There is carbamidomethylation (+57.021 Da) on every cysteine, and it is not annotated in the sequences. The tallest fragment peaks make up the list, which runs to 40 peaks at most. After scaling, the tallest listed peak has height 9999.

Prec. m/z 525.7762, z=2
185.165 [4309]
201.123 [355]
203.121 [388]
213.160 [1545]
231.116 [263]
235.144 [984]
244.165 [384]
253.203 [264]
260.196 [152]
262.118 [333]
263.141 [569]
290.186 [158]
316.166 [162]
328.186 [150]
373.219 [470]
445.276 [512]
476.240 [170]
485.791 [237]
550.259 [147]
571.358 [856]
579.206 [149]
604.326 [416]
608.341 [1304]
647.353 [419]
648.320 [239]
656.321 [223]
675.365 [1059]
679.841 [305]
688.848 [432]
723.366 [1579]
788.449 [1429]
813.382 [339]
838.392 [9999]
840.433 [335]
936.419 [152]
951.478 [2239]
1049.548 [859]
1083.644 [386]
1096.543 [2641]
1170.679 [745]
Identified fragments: 260.20 = y2+; 445.28 = y4+; 608.34 = y5+; 723.37 = y6+; 838.39 = y7+; 951.48 = y8+; 476.24 = y8++; 213.16 = b2+; 328.19 = b3+; 185.17 = a2+
Suggested sequence: VLDDYGQIK
Posterior probability: 99%
Other contenders: nothing close
Modifications: none; Calculated mass: 1049.5393 Da; Backbone bonds with an ion: 6 of 8; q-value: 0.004; Species: Nematostella vectensis; Cleavage: one end was not made by the enzyme

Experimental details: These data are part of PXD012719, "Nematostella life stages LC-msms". The specimen is from Nematostella vectensis. The sample was digested using trypsin. The spectra were recorded on Q Exactive. Fragments with a clear isotope pattern were recalculated as singly charged ions.